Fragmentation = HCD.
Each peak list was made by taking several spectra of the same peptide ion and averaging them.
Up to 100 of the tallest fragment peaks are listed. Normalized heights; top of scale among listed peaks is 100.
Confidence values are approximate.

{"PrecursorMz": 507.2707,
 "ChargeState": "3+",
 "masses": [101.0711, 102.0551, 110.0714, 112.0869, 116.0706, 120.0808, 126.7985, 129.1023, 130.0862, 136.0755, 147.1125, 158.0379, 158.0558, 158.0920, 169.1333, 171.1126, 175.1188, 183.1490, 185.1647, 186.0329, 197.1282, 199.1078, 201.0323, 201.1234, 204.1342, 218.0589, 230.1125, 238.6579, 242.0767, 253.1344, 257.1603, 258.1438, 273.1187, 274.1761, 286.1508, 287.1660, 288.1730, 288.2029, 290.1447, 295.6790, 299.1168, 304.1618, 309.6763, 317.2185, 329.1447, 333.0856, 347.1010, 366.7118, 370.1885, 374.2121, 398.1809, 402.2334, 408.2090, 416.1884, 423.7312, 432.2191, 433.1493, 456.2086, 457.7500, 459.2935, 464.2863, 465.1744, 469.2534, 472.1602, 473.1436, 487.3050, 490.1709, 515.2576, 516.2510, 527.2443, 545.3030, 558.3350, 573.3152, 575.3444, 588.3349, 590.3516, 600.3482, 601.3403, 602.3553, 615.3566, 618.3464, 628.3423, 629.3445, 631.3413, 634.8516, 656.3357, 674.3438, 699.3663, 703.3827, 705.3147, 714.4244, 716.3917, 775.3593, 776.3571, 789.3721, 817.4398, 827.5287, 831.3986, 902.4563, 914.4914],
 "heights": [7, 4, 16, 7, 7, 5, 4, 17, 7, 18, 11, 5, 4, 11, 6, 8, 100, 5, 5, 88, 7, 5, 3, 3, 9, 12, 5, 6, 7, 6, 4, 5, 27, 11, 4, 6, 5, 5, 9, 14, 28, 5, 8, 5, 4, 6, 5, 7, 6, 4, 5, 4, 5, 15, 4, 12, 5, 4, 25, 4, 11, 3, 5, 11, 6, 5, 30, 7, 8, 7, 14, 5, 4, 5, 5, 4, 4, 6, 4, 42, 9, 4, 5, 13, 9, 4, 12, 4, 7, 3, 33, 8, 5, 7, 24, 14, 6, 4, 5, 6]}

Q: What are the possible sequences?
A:
1. (+43.01)-AHRPIIDELQER, near certain

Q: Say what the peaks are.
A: 101.07: immonium Q, 102.06: immonium E, 110.07: immonium H, 112.09: immonium R-NH3, 158.09: y1-NH3, 175.12: y1, 253.13: b4++, 286.15: y2-H2O, 304.16: y2, 309.68: b5++, 408.21: b3, 423.73: b7++, 432.22: y3, 469.25: y11+++, 545.30: y4, 590.35: a5, 618.35: b5, 634.85: y10++, 656.34: y5-H2O, 674.34: y5, 703.38: y11++, 789.37: y6, 902.46: y7